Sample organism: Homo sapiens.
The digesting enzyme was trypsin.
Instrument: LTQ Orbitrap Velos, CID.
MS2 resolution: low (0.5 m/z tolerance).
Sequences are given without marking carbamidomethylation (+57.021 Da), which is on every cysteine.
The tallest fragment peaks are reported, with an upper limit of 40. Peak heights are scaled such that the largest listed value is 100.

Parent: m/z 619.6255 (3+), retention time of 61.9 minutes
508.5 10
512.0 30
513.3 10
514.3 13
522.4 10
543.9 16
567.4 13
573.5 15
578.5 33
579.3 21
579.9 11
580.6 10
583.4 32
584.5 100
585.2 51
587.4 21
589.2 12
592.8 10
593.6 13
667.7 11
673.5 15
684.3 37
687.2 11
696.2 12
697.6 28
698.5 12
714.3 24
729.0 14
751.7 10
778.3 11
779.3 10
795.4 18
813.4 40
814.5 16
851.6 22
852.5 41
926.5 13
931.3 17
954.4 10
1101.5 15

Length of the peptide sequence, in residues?
Its length is 16 residues.

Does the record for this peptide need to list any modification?
Yes - a heavy SILAC label on K1, oxidation on M2 and a heavy SILAC label on K16.

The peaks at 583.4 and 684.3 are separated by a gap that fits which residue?
The spacing comes out at 100.9. That corresponds to threonine (T), residue mass 101.0.

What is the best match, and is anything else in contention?
K(+8)M(ox)EDSVGCLETAEEVK(+8), very high, 99%

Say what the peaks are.
y9^2: 543.9
b10-H2O^2: 578.5
y5: 583.4
b10^2: 587.4
b12^2: 673.5
y6: 684.3
b6: 714.3
y7-H2O: 795.4
y7: 813.4
y7 iso1: 814.5
y8: 926.5
b8: 931.3

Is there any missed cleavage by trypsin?
There are none.

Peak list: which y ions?
y5, y6, y7, y8 and y9.